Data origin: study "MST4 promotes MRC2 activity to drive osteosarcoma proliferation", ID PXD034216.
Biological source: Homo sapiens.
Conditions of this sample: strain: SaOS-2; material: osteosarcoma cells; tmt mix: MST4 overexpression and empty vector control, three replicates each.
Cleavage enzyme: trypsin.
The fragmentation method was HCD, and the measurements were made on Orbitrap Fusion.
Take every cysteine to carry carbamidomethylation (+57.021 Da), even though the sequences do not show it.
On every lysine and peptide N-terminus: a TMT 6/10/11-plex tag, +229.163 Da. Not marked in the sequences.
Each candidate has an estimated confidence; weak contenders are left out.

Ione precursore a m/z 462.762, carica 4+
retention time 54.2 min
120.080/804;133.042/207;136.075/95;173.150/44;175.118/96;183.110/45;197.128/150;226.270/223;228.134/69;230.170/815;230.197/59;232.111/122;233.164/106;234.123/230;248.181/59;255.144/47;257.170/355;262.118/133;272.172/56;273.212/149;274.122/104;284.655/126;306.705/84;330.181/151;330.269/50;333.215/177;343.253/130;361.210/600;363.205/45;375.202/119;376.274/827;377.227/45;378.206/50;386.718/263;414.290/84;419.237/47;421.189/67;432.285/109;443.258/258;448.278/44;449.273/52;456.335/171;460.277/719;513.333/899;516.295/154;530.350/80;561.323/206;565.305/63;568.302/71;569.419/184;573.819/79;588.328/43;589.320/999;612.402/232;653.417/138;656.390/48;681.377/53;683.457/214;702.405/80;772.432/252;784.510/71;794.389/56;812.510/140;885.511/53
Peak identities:
ion	m/z
y1	376.27
y2	513.33
y2++	257.17
y3	612.40
y3++	306.71
y4	772.43
y4++	386.72
y5	885.51
y5++	443.26
y7++	573.82
b1	361.21
b2	460.28
b3	589.32
b4	702.41
y4-NH3++	378.21
y7-NH3++	565.31
a1	333.22
a2	432.29
a3	561.32
int IN	228.13
int NF-CO	234.12
int NF	262.12
int LC	274.12
int INF	375.20
int FLC	421.19
imm F	120.08
imm C(cam)	133.04
intact tag	230.17
Putative peptide: MVEINFLCVHK
How sure: 0.99
PTMs: only the fixed ones
Formula: C78[13C]8H140N18[15N]2O20S2
Theoretical neutral mass: 1847.0203 Da
Intensity explained: 72%
Cleavages seen: 9 of 10
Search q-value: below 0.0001
Observed mass: 1847.019 Da
Order not shown by the fragments: N5-F6